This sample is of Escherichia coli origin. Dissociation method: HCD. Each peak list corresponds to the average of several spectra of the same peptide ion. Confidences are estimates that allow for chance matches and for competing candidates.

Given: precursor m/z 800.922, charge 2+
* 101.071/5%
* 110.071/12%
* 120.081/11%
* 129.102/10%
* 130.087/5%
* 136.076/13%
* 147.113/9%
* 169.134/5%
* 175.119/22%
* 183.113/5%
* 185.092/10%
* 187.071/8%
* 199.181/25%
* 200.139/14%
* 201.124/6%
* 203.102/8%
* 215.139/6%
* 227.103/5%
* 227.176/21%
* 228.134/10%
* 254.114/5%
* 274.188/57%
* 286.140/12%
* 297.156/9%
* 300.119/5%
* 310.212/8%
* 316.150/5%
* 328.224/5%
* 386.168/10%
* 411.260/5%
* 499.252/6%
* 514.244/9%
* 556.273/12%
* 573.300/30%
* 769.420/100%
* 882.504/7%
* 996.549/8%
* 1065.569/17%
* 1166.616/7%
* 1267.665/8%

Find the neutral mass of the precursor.
Multiplying (m/z − 1.00728) by 2 gives a neutral mass of 1599.829 Da.

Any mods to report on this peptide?
Yes - oxidation on T4 and carbamidomethylation on C5.

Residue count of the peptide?
Its length is 14 residues.

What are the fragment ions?
175.119 [y1], 274.188 [y2], 573.300 [y5], 769.420 [y7], 882.504 [y8], 996.549 [y9], 227.176 [b2], 328.224 [b3], 556.273 [y5-NH3], 310.212 [b3-H2O], 199.181 [a2], 185.092 [PS internal], 200.139 [NI-CO internal], 215.139 [LT internal], 228.134 [NI internal], 300.119 [PSD internal]

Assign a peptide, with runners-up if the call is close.
LLTT(+15.99)C(+57.02)NIPVPSDVR
P(correct): 99%

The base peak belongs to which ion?
m/z 769.420 is due to y7, that is, the last 7 residues (PVPSDVR), charge 1+.

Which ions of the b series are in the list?
b2 and b3.

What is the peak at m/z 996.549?
You are looking at y9 at m/z 996.549, which corresponds to the last 9 residues (NIPVPSDVR), charge 1+.